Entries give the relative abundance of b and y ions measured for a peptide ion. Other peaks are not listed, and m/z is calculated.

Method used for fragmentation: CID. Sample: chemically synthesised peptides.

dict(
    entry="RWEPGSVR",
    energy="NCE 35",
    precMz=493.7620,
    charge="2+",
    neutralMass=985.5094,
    mz_values=[175.12, 274.19, 343.19, 361.22, 472.23, 515.29, 626.30, 644.34, 713.34, 812.40, 830.42],
    intensity_values=[19, 2, 11, 1, 80, 100, 8, 13, 18, 32, 38],
    label=["y1", "y2", "b2", "y3", "b3", "y5", "b5", "y6", "b6", "b7", "y7"]
)

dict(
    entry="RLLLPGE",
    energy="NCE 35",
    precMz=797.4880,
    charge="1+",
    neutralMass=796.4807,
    mz_values=[270.19, 302.13, 383.28, 415.22, 496.36, 593.41, 641.39, 650.43],
    intensity_values=[11, 35, 26, 13, 100, 8, 5, 46],
    label=["b2", "y3", "b3", "y4", "b4", "b5", "y6", "b6"]
)

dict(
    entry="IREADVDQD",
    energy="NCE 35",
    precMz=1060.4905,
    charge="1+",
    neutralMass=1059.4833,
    mz_values=[399.24, 470.27, 585.30, 684.37, 799.39, 927.45],
    intensity_values=[1, 2, 33, 4, 100, 13],
    label=["b3", "b4", "b5", "b6", "b7", "b8"]
)

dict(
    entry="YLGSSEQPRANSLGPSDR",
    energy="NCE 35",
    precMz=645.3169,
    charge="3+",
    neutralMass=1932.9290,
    mz_values=[277.15, 531.25, 585.30, 702.35, 713.86, 757.37, 765.34, 800.89, 829.40, 885.94],
    intensity_values=[5, 2, 8, 1, 4, 7, 1, 5, 100, 4],
    label=["b2", "y5", "y11++", "b13++", "y13++", "y14++", "b7", "y15++", "y16++", "y17++"]
)

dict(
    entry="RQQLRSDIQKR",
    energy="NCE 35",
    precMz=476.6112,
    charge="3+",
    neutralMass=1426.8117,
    mz_values=[175.12, 285.17, 341.71, 373.71, 385.23, 413.23, 431.27, 442.74, 451.76, 499.28, 508.30, 526.31, 544.36, 563.31, 572.33, 627.36, 636.36, 659.38, 746.42],
    intensity_values=[23, 2, 4, 2, 4, 5, 4, 69, 7, 3, 5, 4, 24, 10, 7, 100, 12, 2, 4],
    label=["y1", "b2", "b5++", "y6++", "b6++", "b3", "y3", "b7++", "y7++", "b8++", "y8++", "b4", "y4", "b9++", "y9++", "b10++", "y10++", "y5", "y6"]
)

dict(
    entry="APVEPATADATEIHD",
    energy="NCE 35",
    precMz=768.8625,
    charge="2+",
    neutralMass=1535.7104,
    mz_values=[268.17, 271.10, 384.19, 397.21, 494.26, 513.23, 565.30, 570.76, 614.28, 635.28, 666.35, 684.82, 685.32, 702.34, 733.34, 737.38, 800.34, 852.41, 871.38, 923.45, 972.43, 1024.49, 1043.46, 1140.52, 1153.54, 1266.62, 1269.56, 1368.63],
    intensity_values=[2, 5, 4, 24, 2, 4, 4, 19, 5, 4, 8, 5, 11, 16, 26, 23, 9, 6, 12, 2, 9, 2, 6, 100, 6, 10, 10, 4],
    label=["b3", "y2", "y3", "b4", "b5", "y4", "b6", "y11++", "y5", "y12++", "b7", "y13++", "y6", "b14++", "y14++", "b8", "y7", "b9", "y8", "b10", "y9", "b11", "y10", "y11", "b12", "b13", "y12", "y13"]
)

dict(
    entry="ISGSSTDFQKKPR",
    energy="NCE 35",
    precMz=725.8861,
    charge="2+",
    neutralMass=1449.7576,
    mz_values=[258.14, 272.17, 345.18, 400.27, 402.25, 432.21, 459.76, 510.29, 526.26, 528.36, 533.26, 553.80, 597.32, 625.83, 638.83, 648.28, 656.42, 669.34, 795.35, 803.49, 918.52, 923.41, 1019.56, 1051.51, 1106.60, 1179.60, 1193.63, 1250.65, 1276.65, 1337.68],
    intensity_values=[2, 39, 2, 40, 4, 1, 2, 6, 1, 25, 1, 15, 8, 69, 2, 19, 18, 100, 3, 73, 30, 8, 22, 16, 24, 35, 2, 12, 3, 2],
    label=["b3", "y2", "b4", "y3", "y6++", "b5", "y7++", "y8++", "b10++", "y4", "b6", "y9++", "y10++", "y11++", "b12++", "b7", "y5", "y12++", "b8", "y6", "y7", "b9", "y8", "b10", "y9", "b11", "y10", "y11", "b12", "y12"]
)

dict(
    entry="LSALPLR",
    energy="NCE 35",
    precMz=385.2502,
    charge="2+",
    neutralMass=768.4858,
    mz_values=[175.12, 201.12, 272.16, 285.19, 288.20, 328.71, 498.34, 569.38, 656.41],
    intensity_values=[22, 41, 21, 3, 1, 2, 22, 100, 20],
    label=["y1", "b2", "b3", "y5++", "y2", "y6++", "y4", "y5", "y6"]
)